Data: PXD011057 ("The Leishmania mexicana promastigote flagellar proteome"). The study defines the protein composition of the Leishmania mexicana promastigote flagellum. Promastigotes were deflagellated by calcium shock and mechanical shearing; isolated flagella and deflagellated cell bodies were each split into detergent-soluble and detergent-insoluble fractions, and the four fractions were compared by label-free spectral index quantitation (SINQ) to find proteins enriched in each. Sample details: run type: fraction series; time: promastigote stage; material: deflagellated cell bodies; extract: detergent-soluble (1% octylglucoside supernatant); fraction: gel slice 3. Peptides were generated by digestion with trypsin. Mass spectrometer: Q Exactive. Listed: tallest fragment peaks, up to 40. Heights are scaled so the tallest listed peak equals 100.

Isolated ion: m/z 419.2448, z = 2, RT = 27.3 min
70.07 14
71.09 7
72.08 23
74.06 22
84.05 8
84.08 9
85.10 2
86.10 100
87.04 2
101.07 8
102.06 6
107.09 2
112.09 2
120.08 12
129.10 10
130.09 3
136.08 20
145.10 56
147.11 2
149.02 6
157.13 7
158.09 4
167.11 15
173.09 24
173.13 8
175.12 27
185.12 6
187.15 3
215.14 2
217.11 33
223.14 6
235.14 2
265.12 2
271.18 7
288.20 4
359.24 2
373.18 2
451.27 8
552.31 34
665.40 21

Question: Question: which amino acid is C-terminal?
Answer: Arginine (R)

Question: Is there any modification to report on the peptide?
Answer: No, there is none to report.

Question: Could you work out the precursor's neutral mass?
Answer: It comes to 836.475 Da, via (m/z − 1.00728) × 2.

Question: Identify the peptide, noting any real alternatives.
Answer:
  TAITYIR (prob. 99%)

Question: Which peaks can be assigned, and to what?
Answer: 74.06 a1, 86.10 imm(L/I), 112.09 imm(R-NH3), 136.08 imm(Y), 145.10 a2, 158.09 y1-NH3, 173.09 b2, 175.12 y1, 187.15 int(IT-CO), 215.14 int(IT), 265.12 int(TY), 271.18 y2-NH3, 288.20 y2, 451.27 y3, 552.31 y4, 665.40 y5

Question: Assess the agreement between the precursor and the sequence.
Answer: The m/z should be 419.2451 in theory, so the error is -0.7 ppm.

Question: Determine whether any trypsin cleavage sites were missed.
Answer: The peptide contains none.

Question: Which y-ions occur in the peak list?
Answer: y1, y2, y3, y4 and y5.